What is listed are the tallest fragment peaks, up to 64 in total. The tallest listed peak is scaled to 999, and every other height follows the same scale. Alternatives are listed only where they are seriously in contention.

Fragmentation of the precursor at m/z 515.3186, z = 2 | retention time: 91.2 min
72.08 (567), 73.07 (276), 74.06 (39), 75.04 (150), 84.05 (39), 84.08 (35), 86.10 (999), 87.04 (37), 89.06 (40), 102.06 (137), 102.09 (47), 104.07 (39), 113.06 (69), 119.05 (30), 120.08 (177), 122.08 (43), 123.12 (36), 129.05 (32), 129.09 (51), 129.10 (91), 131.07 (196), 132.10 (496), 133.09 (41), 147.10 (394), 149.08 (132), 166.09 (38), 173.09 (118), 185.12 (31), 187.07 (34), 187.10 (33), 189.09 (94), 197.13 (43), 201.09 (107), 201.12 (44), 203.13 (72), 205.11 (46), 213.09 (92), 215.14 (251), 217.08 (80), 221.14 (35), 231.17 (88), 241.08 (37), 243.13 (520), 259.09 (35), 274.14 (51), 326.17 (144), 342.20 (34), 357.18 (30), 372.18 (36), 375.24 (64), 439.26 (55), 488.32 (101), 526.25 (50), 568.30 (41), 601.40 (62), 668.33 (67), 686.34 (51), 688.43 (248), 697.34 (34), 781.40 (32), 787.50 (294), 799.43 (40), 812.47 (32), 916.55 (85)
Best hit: IEVSILSRL
ID confidence: 0.99
Alternatives: none close
Modified residues: none; Theoretical neutral mass: 1028.6230 Da; Backbone bonds with an ion: 7 of 8; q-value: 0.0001; Protein's organism: Homo sapiens; Precursor neutral mass: 1028.623 Da; Residues the ladder does not order: S7-R8
Assigned peaks: L/I immonium 86.10, V immonium 72.08, b2 243.13, y1 132.10, y7 787.50, a2 215.14, y6 688.43, E immonium 102.06, y4 488.32, y8 916.55, y3 375.24, y5 601.40, int SI 201.12, E-18 immonium 84.05, b3 342.20

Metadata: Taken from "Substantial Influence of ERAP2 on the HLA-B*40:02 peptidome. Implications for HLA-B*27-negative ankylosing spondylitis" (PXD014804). Organism: Homo sapiens. Sample conditions: strain: HMy2.C1R transfected with HLA-B*40:02; material: B lymphoblastoid cells; extract: HLA class I-bound peptides (W6/32 immunoaffinity, acid elution). There was no protease digestion in this experiment. Note that the data were acquired on Q Exactive with HCD fragmentation.